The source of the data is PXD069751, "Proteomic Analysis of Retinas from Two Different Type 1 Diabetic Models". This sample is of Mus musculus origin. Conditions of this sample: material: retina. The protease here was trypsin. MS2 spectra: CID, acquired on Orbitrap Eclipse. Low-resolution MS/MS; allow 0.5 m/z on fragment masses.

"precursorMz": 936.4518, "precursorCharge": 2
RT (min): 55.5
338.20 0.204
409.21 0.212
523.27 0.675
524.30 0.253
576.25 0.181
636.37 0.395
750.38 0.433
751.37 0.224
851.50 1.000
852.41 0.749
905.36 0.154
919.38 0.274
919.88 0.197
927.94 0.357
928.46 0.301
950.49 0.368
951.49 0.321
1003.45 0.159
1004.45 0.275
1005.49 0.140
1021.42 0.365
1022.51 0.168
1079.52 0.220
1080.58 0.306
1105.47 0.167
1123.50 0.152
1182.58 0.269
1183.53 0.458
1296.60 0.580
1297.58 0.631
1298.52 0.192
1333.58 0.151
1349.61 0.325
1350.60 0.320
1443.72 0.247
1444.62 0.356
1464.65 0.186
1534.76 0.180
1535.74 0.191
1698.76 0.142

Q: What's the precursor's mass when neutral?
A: 1870.889 Da; that is (m/z − 1.00728) times 2.

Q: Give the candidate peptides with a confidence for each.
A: SLDLFNCEVTNLNAYR
Reliability: 99%
Could also be: -

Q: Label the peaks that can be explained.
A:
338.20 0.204 y2
409.21 0.212 y3
523.27 0.675 y4
524.30 0.253 y4 iso1
576.25 0.181 b5
636.37 0.395 y5
750.38 0.433 y6
751.37 0.224 y6 iso1
851.50 1.000 y7
852.41 0.749 ?
905.36 0.154 b8-NH3
919.38 0.274 ?
919.88 0.197 ?
927.94 0.357 ?
928.46 0.301 ?
950.49 0.368 y8
951.49 0.321 ?
1003.45 0.159 b9-H2O
1004.45 0.275 b9-NH3
1005.49 0.140 b9-NH3 iso1
1021.42 0.365 b9
1022.51 0.168 b9 iso1
1079.52 0.220 y9
1080.58 0.306 ?
1105.47 0.167 b10-NH3
1123.50 0.152 ?
1182.58 0.269 y10
1183.53 0.458 ?
1296.60 0.580 y11
1297.58 0.631 ?
1298.52 0.192 ?
1333.58 0.151 ?
1349.61 0.325 b12
1350.60 0.320 b12 iso1
1443.72 0.247 y12
1444.62 0.356 ?
1464.65 0.186 ?
1534.76 0.180 b14
1535.74 0.191 b14 iso1
1698.76 0.142 ?

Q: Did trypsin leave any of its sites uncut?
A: Missed cleavages: none.

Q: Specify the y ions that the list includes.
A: y2, y3, y4, y5, y6, y7, y8, y9, y10, y11 and y12.

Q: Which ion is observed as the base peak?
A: It is y7 at m/z 851.50: the last 7 residues (TNLNAYR), charge 1+.